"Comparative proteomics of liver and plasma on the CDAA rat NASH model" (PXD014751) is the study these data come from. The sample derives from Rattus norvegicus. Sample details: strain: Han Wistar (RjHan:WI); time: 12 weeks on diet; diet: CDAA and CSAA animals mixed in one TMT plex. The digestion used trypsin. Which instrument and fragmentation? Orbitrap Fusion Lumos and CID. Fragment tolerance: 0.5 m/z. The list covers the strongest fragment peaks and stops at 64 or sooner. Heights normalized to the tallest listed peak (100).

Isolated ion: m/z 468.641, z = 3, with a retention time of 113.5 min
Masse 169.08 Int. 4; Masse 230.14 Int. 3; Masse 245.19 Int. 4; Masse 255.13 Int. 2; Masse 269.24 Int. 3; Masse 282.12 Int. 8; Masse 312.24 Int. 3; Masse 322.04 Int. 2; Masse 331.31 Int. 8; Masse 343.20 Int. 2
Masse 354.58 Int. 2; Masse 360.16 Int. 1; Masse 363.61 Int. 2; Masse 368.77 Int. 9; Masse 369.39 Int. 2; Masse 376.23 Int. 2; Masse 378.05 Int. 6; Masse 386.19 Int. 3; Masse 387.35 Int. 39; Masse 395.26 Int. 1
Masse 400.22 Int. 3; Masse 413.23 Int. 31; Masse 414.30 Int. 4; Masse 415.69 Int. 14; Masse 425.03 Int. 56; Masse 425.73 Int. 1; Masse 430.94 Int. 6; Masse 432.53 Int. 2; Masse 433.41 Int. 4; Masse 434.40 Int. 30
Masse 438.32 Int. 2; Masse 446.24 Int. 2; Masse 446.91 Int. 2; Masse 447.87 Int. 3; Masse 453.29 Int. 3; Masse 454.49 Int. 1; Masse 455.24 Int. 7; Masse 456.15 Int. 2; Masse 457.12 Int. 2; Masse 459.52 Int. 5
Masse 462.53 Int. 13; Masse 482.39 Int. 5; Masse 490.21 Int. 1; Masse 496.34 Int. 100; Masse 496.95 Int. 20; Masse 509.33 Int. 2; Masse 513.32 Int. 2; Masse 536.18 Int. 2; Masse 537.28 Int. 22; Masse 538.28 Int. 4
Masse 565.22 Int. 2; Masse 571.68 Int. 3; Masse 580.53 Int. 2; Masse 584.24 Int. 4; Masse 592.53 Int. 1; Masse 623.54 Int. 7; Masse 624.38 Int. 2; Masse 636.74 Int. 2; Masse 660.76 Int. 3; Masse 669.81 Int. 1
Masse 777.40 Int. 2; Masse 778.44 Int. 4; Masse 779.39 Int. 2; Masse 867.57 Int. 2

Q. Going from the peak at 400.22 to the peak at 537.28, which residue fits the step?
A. Spacing 137.06 -> histidine (H), residue mass 137.06.

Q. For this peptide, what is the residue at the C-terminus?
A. L/I, that is, leucine or isoleucine.

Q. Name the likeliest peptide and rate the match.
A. (+229.16)-IGHPK(+229.16)PALL, probability 99%

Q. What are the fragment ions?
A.
| m/z | ion |
|---|---|
| 245.19 | y_2 |
| 413.23 | y_4 |
| 867.57 | y_6 |
| 434.40 | y_6++ |
| 400.22 | b_2 |
| 537.28 | b_3 |
| 496.34 | b_5++ |
| 331.31 | b_5+++ |
| 580.53 | b_7++ |
| 387.35 | b_7+++ |
| 425.03 | b_8+++ |
| 509.33 | a_3 |
| 462.53 | p-H2O+++ |
| 414.30 | y_4 M+1 |
| 538.28 | b_3 M+1 |

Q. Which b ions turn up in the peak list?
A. b2, b3, b5, b7 and b8.